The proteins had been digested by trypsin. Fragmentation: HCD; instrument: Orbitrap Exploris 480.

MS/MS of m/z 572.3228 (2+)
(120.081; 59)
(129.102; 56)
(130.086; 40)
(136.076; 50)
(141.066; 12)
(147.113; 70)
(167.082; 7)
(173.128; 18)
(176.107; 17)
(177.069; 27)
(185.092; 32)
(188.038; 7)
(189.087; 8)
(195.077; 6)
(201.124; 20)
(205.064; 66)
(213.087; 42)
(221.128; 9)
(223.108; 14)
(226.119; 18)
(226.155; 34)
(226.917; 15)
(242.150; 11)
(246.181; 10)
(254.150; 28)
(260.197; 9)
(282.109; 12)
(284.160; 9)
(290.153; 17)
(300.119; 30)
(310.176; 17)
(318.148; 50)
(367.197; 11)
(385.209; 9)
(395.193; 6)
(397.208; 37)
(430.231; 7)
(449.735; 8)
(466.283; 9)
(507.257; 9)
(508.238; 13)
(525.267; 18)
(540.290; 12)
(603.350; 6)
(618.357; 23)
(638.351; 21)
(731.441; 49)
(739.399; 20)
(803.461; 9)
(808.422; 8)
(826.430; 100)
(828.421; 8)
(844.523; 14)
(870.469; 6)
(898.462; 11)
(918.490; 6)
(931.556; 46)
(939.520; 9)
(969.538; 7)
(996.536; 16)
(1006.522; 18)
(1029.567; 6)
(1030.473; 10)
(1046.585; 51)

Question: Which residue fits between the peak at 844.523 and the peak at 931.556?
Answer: The residue matching the gap of 87.033 is serine (S), residue mass 87.032.

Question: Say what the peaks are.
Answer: y1-H2O = 129.102 | y1-NH3 = 130.086 | y1 = 147.113 | a2 = 185.092 | b2-H2O = 195.077 | b2 = 213.087 | y2 = 246.181 | b3-H2O = 282.109 | b3 = 300.119 | b4-H2O = 395.193 | b8^2+ = 449.735 | y8^2+ = 466.283 | y5 = 618.357 | y6 = 731.441 | y7 = 844.523 | a8 = 870.469 | b8 = 898.462 | y8 = 931.556 | y9-NH3 = 1029.567 | y9 = 1046.585

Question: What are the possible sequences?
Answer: PDSILSREVK
Probability correct: 99%

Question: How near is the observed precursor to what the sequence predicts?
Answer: That is an error of +1.3 ppm, since the calculated m/z is 572.3220.

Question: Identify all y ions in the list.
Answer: y1, y2, y5, y6, y7, y8 and y9.